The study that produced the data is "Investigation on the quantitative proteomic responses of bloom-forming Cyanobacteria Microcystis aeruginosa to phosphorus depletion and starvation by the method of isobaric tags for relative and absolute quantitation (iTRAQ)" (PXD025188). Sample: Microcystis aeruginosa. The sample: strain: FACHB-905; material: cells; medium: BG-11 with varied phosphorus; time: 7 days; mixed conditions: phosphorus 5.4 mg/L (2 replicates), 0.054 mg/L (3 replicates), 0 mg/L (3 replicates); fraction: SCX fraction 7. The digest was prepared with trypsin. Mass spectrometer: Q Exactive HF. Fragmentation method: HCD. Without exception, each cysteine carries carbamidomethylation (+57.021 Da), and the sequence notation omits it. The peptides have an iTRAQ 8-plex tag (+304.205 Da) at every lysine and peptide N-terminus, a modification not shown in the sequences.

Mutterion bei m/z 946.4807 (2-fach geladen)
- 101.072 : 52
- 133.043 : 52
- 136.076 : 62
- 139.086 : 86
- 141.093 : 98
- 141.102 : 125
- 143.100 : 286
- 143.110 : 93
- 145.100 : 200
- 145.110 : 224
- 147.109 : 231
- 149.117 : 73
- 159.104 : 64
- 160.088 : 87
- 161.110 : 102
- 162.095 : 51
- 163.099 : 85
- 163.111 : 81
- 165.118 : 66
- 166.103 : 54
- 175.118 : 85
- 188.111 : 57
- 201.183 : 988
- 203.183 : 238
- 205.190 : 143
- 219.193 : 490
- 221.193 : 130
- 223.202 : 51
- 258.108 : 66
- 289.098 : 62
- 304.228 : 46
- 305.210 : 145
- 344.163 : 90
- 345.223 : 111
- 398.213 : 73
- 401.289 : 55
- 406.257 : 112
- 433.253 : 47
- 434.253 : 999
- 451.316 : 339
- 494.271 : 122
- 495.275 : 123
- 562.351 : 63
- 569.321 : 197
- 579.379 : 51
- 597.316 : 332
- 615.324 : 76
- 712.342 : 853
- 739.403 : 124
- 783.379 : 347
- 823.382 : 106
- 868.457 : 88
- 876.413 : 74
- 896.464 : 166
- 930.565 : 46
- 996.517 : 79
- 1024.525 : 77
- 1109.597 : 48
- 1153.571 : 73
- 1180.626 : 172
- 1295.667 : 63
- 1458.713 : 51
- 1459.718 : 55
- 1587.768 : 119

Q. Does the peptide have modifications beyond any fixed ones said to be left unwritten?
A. Yes, this peptide carries deamidation on N3.

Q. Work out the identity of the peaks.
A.
- y1, 451.316
- y2, 579.379
- y3, 739.403
- y4, 868.457
- y5, 996.517
- y6, 1109.597
- y7, 1180.626
- y8, 1295.667
- y9, 1458.713
- b1, 434.253
- b2, 597.316
- b3, 712.342
- b4, 783.379
- b5, 896.464
- b6, 1024.525
- b7, 1153.571
- y2-NH3, 562.351
- a1, 406.257
- a2, 569.321
- int. QE, 258.108
- int. CQ, 289.098
- imm Q, 101.072
- imm C(cam), 133.043
- imm Y, 136.076
- intact tag, 305.210
- y9+i, 1459.718

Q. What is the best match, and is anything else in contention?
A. EYN(+0.98)AIQECQK
ID confidence: 99%

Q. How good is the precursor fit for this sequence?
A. Computed m/z 946.4876, giving -7.3 ppm error.

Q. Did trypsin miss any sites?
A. Count: 0.